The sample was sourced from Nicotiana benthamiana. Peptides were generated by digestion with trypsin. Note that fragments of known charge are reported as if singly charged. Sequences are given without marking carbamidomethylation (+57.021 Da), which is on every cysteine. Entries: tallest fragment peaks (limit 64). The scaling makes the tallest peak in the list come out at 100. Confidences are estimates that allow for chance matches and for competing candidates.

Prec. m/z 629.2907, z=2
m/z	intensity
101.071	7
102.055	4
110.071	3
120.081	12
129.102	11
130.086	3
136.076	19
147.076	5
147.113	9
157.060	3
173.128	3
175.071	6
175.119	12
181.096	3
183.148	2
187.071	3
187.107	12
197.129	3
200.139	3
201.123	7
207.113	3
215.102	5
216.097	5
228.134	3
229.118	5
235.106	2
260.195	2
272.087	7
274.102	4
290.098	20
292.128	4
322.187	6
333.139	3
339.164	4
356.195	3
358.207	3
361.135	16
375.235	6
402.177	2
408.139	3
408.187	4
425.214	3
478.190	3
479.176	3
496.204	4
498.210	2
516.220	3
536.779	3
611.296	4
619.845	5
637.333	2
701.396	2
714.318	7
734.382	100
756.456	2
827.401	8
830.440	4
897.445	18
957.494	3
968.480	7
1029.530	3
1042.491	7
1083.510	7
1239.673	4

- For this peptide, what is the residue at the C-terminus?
  R = arginine.

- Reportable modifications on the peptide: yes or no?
  Nope.

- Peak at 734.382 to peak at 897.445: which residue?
  Spacing 163.063 -> tyrosine (Y), residue mass 163.063.

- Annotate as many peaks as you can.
  120.081: imm. F | 136.076: imm. Y | 147.076: a2 | 157.060: b2-H2O | 173.128: internal IS-CO | 175.071: b2 | 175.119: y1 | 187.071: internal DA | 201.123: internal IS | 207.113: internal AY-CO | 229.118: internal DI | 235.106: internal AY | 272.087: b3-H2O | 274.102: internal SDA | 290.098: b3 | 333.139: a4 | 358.207: y3-NH3 | 361.135: b4 | 375.235: y3 | 637.333: y5 | 734.382: y6 | 897.445: y7 | 968.480: y8 | 1083.510: y9

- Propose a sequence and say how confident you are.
  SSDAYPFDISR [very high, 99%]

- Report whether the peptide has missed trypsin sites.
  Missed cleavages: none.

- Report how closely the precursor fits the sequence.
  Computed m/z 629.2909, giving -0.4 ppm error.

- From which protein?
  GDSL esterase/lipase At1g29670 isoform X1 (LOC104220389, A0A1U7W4J8, Nicotiana sylvestris), residues 355 to 365 (not unique: other genes encoding it, 1).